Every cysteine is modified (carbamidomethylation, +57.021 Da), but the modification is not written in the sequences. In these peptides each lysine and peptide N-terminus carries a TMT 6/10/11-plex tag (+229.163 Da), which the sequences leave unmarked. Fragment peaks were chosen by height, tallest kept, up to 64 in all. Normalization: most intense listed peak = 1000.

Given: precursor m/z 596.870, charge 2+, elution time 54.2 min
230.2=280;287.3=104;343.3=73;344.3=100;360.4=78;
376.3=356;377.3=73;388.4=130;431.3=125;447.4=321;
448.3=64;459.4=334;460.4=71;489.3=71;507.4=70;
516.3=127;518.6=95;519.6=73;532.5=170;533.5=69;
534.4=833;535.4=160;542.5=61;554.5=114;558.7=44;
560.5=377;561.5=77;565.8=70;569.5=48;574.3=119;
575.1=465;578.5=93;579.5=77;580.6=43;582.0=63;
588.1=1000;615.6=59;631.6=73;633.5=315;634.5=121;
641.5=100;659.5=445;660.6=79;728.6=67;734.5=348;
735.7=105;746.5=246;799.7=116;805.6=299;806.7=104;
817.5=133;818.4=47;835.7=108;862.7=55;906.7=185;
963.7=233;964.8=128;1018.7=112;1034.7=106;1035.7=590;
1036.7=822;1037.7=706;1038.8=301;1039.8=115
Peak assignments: 376.3 = y1 | 447.4 = y2 | 534.4 = y3 | 633.5 = y4 | 734.5 = y5 | 805.6 = y6 | 906.7 = y7 | 287.3 = b1 | 388.4 = b2 | 459.4 = b3 | 560.5 = b4 | 659.5 = b5 | 746.5 = b6 | 817.5 = b7 | 615.6 = y4-H2O | 542.5 = b4-H2O | 641.5 = b5-H2O | 728.6 = b6-H2O | 360.4 = a2 | 431.3 = a3 | 631.6 = a5 | 588.1 = precursor-H2O 2+ | 377.3 = y1 isotope | 448.3 = y2 isotope | 460.4 = b3 isotope | 535.4 = y3 isotope | 561.5 = b4 isotope | 634.5 = y4 isotope | 660.6 = b5 isotope | 735.7 = y5 isotope | 806.7 = y6 isotope | 818.4 = b7 isotope
Possible sequences:
1. GTATVSAK | firm, 99%
Modifications: only the fixed ones
Calculated mass: 1191.7229 Da
Protein: Elongation factor G (fusA, Q31PV4)
Protein positions: 638-645
Precursor neutral mass: 1191.725 Da
Order not shown by the fragments: none

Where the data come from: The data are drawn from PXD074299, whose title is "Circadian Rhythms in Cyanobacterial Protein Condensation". The material is from Synechococcus elongatus PCC 7942 = FACHB-805. Sample conditions: strain: PCC 7942; time: dusk; extract: soluble supernatant fraction. Digestion: trypsin. Recorded with CID fragmentation (instrument: Orbitrap Fusion Lumos). The fragment scans are low resolution (about ±0.5 m/z).